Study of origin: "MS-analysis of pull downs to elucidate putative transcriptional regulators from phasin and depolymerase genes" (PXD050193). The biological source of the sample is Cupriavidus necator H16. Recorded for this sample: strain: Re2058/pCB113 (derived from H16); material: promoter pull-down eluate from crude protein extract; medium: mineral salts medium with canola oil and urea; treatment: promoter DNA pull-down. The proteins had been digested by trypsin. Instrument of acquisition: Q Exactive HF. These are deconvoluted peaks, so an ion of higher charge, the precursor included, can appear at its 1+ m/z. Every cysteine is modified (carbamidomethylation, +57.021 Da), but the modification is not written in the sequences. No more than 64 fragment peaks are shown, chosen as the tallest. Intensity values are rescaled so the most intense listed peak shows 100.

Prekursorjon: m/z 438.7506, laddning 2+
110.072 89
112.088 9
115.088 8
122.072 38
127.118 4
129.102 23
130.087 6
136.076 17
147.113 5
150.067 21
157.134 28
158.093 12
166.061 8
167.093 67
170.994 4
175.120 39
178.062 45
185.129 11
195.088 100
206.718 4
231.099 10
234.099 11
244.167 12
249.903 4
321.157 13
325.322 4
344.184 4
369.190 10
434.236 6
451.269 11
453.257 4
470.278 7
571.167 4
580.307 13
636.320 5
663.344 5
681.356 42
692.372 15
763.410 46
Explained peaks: 147.11 = y1; 244.17 = y2; 692.37 = y5; 763.41 = y6; 185.13 = b2; 470.28 = b4; 129.10 = y1-18; 130.09 = y1-17; 157.13 = a2; 112.09 = immonium R-17; 136.08 = immonium Y
Peptide candidates: {"IAERYPK": "95%"}
Precursor error: +0.2 ppm | Bonds covered: 5 of 6 | Species: Cupriavidus necator | Observed mass: 875.487 Da